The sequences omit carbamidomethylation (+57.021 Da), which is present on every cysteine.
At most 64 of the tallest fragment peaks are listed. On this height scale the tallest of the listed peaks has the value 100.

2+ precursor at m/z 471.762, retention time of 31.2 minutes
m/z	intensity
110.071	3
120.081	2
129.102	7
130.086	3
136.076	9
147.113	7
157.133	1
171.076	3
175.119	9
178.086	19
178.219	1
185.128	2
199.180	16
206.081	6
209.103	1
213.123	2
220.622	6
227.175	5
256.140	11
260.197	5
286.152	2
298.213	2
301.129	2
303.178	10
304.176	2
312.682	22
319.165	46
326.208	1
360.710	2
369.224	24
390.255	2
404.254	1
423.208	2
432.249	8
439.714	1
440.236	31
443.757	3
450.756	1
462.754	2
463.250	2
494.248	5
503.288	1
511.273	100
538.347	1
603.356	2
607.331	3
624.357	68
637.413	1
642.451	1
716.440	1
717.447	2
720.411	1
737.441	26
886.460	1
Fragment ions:
- y1, 175.119
- y2, 303.178
- y3, 440.236
- y4, 511.273
- y4++, 256.140
- y5, 624.357
- y5++, 312.682
- y6, 737.441
- y6++, 369.224
- b1, 206.081
- b2, 319.165
- b3, 432.249
- b4, 503.288
- y2-NH3, 286.152
- y3-NH3, 423.208
- y4-NH3, 494.248
- y5-NH3, 607.331
- y6-NH3, 720.411
- y6-NH3++, 360.710
- a1, 178.086
- a3, 404.254
- p-H2O++, 462.754
- p-NH3++, 463.250
- int. IA-CO, 157.133
- int. IA, 185.128
- int. LI-CO, 199.180
- int. AH, 209.103
- int. LI, 227.175
- int. LIA, 298.213
- H immonium, 110.071
- Y immonium, 136.076
Peptide: (ac)-YLIAHQR - fair; or (ac)-YLLAHQR - speculative
Mass alone cannot separate the I and L versions.
Measured neutral mass: 941.509 Da

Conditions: Experimental condition: run type: standard; material: synthetic tryptic peptide pool. For these measurements the instrument was Orbitrap Fusion ETD and fragmentation was done by HCD. Source: synthetic peptides.